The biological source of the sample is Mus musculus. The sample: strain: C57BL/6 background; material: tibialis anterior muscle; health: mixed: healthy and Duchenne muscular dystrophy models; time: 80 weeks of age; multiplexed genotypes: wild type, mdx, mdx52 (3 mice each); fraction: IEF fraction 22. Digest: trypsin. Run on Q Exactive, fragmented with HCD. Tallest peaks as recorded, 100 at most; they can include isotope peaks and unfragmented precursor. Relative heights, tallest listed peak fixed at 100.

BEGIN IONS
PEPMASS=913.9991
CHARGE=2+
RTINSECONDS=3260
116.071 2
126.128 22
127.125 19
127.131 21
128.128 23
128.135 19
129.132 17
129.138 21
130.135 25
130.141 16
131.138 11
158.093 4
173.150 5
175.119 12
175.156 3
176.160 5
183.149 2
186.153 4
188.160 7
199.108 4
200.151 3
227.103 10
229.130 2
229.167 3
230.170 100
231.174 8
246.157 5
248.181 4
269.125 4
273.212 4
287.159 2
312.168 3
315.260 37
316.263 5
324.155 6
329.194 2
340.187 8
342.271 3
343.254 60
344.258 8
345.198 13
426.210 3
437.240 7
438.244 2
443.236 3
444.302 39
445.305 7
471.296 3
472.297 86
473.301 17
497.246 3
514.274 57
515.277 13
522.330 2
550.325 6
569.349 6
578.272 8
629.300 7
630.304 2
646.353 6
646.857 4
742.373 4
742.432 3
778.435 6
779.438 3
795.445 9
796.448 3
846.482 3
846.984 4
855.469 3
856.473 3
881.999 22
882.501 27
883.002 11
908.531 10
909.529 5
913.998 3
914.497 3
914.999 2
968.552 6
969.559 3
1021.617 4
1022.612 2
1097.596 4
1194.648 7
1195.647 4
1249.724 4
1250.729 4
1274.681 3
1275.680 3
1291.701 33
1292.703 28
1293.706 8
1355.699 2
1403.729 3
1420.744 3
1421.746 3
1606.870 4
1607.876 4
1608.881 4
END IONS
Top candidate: [TMT6plex]-LEPPELILDANM[Oxidation]AR
Probability: 0.99
Modifications: a TMT 6/10/11-plex tag on the N-terminus and oxidation on M12 | Elemental formula: C77[13C]4H136N19[15N]O25S | Calculated mass: 1825.9811 Da | Matched intensity: 86% | Bonds covered: 9 of 13 | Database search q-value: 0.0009 | Observed mass: 1825.984 Da | Order not shown by the fragments: P4-E5, L8-D9, A10-M12
Annotation:
  126.128 reporter ion
  127.125 reporter ion
  127.131 reporter ion
  128.128 reporter ion
  128.135 reporter ion
  129.132 reporter ion
  129.138 reporter ion
  130.135 reporter ion
  130.141 reporter ion
  131.138 reporter ion
  158.093 y1-NH3
  175.119 y1
  229.130 y2-NH3
  230.170 intact tag
  231.174 intact tag iso1
  246.157 y2
  315.260 a1
  316.263 a1 iso1
  324.155 int(EPP)
  329.194 y3-CH4SO
  340.187 int(PEL)
  343.254 b1
  344.258 b1 iso1
  437.240 int(PPEL)
  438.244 int(PPEL) iso1
  443.236 y4-CH4SO
  444.302 a2
  445.305 a2 iso1
  472.297 b2
  473.301 b2 iso1
  514.274 y5-CH4SO
  515.277 y5-CH4SO iso1
  550.325 int(PPELI)
  569.349 b3
  578.272 y5
  629.300 y6-CH4SO
  630.304 y6-CH4SO iso1
  795.445 b5
  796.448 b5 iso1
  855.469 y8-CH4SO
  856.473 y8-CH4SO iso1
  881.999 precursor-CH4SO++
  882.501 precursor-CH4SO++ iso1
  883.002 precursor-CH4SO++ iso2
  908.531 b6
  909.529 b6 iso1
  913.998 precursor++
  914.497 precursor++ iso1
  914.999 precursor++ iso2
  968.552 y9-CH4SO
  969.559 y9-CH4SO iso1
  1021.617 b7
  1022.612 b7 iso1
  1097.596 y10-CH4SO
  1194.648 y11-CH4SO
  1195.647 y11-CH4SO iso1
  1249.724 b9
  1250.729 b9 iso1
  1291.701 y12-CH4SO
  1292.703 y12-CH4SO iso1
  1293.706 y12-CH4SO iso2
  1355.699 y12
  1420.744 y13-CH4SO
  1421.746 y13-CH4SO iso1